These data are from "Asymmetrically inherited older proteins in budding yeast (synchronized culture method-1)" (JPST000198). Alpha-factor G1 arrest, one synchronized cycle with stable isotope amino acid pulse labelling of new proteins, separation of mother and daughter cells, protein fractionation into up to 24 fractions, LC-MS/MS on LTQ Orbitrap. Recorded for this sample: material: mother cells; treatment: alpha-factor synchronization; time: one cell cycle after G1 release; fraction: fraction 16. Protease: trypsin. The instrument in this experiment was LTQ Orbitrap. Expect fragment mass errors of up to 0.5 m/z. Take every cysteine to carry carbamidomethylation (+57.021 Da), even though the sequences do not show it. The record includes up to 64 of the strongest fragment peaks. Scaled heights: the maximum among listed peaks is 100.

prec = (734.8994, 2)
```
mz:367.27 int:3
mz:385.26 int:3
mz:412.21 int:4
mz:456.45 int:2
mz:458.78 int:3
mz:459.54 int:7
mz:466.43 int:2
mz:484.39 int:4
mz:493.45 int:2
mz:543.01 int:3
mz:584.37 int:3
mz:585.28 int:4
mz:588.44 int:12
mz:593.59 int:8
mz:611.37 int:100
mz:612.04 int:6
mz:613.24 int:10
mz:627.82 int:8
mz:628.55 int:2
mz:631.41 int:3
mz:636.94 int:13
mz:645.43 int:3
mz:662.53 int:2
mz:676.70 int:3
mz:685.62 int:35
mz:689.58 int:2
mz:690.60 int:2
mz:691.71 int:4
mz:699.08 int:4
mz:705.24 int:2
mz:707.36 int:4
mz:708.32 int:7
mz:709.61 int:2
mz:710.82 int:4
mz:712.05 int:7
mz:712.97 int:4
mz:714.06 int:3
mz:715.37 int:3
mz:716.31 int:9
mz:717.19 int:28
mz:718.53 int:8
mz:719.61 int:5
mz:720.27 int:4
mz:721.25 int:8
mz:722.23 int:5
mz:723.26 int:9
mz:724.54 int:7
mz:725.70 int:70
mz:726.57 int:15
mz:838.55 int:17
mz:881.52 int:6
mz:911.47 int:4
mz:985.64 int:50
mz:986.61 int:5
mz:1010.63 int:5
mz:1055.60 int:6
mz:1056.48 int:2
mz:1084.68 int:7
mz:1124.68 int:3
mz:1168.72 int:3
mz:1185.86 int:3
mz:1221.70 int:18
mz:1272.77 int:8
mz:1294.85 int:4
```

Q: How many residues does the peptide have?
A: The peptide is 13 residues long.

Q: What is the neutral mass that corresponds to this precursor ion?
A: Evaluating 2 × (m/z − 1.00728) gives 1467.784 Da.

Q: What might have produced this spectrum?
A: VPSTVFIHENGIR
Match confidence: 0.99

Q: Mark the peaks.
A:
985.64  y8
685.62  y12²⁺
838.55  y7
636.94  y11²⁺
588.44  y5
1272.77  y11
1084.68  y9
881.52  b8
986.61  y8 iso1
1010.63  b9
484.39  b5
707.36  y6-H2O
1294.85  b12
367.27  b4-H2O
1185.86  y10
385.26  b4
631.41  b6
1168.72  y10-NH3
1124.68  b10
493.45  y8²⁺
466.43  b5-H2O
456.45  a5